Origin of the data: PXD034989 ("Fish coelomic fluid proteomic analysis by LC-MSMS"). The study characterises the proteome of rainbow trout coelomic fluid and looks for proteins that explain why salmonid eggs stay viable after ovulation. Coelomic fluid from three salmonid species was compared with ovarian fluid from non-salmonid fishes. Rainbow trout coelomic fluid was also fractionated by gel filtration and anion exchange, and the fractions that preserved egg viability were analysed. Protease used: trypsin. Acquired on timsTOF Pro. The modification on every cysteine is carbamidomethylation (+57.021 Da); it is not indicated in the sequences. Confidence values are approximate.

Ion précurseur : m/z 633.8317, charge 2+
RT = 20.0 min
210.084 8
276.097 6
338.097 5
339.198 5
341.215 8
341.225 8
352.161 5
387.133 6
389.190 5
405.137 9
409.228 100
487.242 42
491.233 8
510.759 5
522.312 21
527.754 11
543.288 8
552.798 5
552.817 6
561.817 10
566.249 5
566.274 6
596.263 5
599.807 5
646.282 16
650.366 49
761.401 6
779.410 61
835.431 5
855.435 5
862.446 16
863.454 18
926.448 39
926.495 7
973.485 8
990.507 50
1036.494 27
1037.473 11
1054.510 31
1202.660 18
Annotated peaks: 276.10 is int QM(ox), 339.20 is int QLP, 341.22 is b_3, 409.23 is y_3, 522.31 is y_4, 527.75 is y_8^2, 650.37 is y_5, 761.40 is y_6-H2O, 779.41 is y_6, 862.45 is y_7-CH4SO, 926.45 is y_7, 990.51 is y_8-CH4SO, 1036.49 is y_8-H2O, 1037.47 is y_8-NH3, 1054.51 is y_8
Top candidate: VLQM(ox)EQLPHR
Probability: 99%
PTMs: oxidation on M4
Elemental formula: C54H91N17O16S
Error: -4.9 ppm
Share of listed intensity explained: 66%
Measured neutral mass: 1265.649 Da
Residues whose order the peaks leave open: V1-L2, P8-R10